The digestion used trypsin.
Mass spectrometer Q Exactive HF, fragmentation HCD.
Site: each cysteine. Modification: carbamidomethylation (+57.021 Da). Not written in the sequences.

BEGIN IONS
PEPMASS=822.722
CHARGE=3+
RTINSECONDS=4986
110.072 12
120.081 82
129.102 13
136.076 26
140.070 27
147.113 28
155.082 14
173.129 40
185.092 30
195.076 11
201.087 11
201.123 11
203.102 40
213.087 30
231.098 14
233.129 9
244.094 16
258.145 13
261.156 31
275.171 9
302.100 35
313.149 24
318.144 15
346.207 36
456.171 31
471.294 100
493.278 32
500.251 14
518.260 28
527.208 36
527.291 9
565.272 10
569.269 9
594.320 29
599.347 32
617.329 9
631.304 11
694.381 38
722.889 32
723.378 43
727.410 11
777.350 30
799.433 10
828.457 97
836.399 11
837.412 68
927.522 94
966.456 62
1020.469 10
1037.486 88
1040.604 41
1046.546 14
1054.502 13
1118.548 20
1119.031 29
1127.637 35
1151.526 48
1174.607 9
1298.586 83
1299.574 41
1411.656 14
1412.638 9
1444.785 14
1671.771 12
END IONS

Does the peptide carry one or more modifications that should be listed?
The answer is no.

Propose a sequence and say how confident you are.
ETGADAIHPGYGFLAENETFAQK
Confidence in the match: 99%

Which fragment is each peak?
y9 (1037.486); b13-H2O (1298.586); immonium F (120.081); y7 (837.412); y8 (966.456); b12-H2O (1151.526); y6 (723.378); a2 (203.102); y3 (346.207); b6-H2O (527.208); y4 (493.278); b5-H2O (456.171); b8-H2O (777.350); b2-H2O (213.087); y5 (594.320); y1 (147.113); immonium Y (136.076); y21^2+ (1118.548); int(EN) (244.094); int(PGY) (318.144); b14-H2O (1411.656); b2 (231.098); int(PG) (155.082); y19^2+ (1054.502); y2-NH3 (258.145); y1-H2O (129.102); y15 (1671.771); immonium H (110.072); y15^2+ (836.399); int(AE) (201.087); y9-NH3 (1020.469); y2 (275.171)
Apparently also in the isolation window: SIGPYSLVTQQPLGGK/2 at m/z 822.95, with b2 (201.123); y3 (261.156); y5 (471.294); b5 (518.260); y6 (599.347); y7 (727.410); y8 (828.457); y9 (927.522); y10 (1040.604); b10 (1046.546); y11 (1127.637); b11 (1174.607); y14 (1444.785)